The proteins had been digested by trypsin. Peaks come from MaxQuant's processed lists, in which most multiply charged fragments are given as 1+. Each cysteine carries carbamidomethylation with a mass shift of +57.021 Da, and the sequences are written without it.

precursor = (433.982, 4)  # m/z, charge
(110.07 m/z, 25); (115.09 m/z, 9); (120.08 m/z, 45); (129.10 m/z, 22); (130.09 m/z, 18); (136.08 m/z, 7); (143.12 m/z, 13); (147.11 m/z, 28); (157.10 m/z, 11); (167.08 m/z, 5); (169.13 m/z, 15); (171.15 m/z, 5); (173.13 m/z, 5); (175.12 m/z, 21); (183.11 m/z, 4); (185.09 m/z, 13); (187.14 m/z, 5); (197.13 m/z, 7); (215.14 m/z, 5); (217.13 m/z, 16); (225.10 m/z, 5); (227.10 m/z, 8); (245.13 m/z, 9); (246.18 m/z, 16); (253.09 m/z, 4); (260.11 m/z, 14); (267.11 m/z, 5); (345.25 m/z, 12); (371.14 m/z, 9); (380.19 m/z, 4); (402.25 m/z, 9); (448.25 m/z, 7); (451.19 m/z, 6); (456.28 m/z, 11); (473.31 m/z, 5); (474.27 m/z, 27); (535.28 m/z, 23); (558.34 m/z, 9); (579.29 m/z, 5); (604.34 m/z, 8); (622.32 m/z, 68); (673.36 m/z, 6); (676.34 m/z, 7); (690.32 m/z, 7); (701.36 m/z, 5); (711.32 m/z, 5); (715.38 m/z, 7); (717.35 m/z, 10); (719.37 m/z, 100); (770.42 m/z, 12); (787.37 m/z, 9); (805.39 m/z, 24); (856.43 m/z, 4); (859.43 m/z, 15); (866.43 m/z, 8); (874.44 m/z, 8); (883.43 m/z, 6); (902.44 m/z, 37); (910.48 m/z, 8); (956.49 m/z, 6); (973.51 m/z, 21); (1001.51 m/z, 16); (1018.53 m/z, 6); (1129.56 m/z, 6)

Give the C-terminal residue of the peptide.
That is lysine (K).

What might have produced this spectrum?
PSHEKPEPVQMQVVK (secure, 99%)

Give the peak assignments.
m/z 147.11: y_1
m/z 246.18: y_2
m/z 345.25: y_3
m/z 173.13: y_3²⁺
m/z 473.31: y_4
m/z 185.09: b_2
m/z 451.19: b_4
m/z 579.29: b_5
m/z 676.34: b_6
m/z 805.39: b_7
m/z 902.44: b_8
m/z 1001.51: b_9
m/z 1129.56: b_10
m/z 129.10: y_1-H2O
m/z 130.09: y_1-NH3
m/z 456.28: y_4-NH3
m/z 715.38: y_6-NH3
m/z 167.08: b_2-H2O
m/z 787.37: b_7-H2O
m/z 157.10: a_2
m/z 874.44: a_8
m/z 973.51: a_9
m/z 110.07: imm(H)

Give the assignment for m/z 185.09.
Identity of m/z 185.09: b_2 - the first 2 residues (PS), charge 1+.

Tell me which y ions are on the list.
y1, y2, y3 and y4.